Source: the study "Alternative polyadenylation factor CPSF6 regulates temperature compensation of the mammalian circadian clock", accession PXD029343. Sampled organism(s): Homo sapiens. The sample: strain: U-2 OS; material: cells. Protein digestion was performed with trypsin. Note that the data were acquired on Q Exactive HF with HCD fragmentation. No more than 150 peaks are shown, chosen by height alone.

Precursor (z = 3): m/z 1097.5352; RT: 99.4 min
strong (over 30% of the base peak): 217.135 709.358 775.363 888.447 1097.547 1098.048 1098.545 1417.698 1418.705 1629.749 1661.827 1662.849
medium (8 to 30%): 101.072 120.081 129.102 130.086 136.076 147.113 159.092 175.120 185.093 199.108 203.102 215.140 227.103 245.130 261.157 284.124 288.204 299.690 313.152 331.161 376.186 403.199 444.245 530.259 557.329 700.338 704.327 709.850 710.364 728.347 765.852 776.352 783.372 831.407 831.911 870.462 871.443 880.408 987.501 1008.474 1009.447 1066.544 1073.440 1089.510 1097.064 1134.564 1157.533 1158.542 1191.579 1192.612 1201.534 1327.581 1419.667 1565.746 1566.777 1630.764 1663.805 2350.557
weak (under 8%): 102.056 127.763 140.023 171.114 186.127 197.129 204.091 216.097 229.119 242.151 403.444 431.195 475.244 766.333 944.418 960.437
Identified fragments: [(147.113, "y(1)"), (261.157, "y(2)"), (376.186, "y(3)"), (475.244, "y(4)"), (704.327, "y(6)"), (775.363, "y(7)"), (888.447, "y(8)"), (987.501, "y(9)"), (1134.564, "y(10)"), (1191.579, "y(11)"), (1417.698, "y(13)"), (709.358, "y(13)^2+"), (1661.827, "y(15)"), (831.407, "y(15)^2+"), (203.102, "b(2)"), (331.161, "b(3)"), (444.245, "b(4)"), (557.329, "b(5)"), (765.852, "b(13)^2+"), (1629.749, "b(14)"), (129.102, "y(1)-H2O"), (130.086, "y(1)-NH3"), (700.338, "y(13)-H2O^2+"), (185.093, "b(2)-H2O"), (313.152, "b(3)-H2O"), (1066.544, "b(9)-NH3"), (197.129, "int. VP"), (199.108, "int. PE-CO"), (217.135, "int. PF-CO"), (227.103, "int. PE"), (242.151, "int. QL"), (245.130, "int. PF"), (284.124, "int. PEG"), (431.195, "int. FPEG"), (530.259, "int. PEGFV"), (101.072, "immonium Q"), (102.056, "immonium E"), (120.081, "immonium F"), (831.911, "y(15)^2+ isotope"), (1418.705, "y(13) isotope"), (1630.764, "b(14) isotope")]
Hits: {"TTQLIEM[+15.9949]LHADM[+15.9949]NVPFPEGFVIANDVDNK": "99%"}
PTMs: oxidation on M7 and oxidation on M12; Explained intensity: 53%; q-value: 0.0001; Organism: Homo sapiens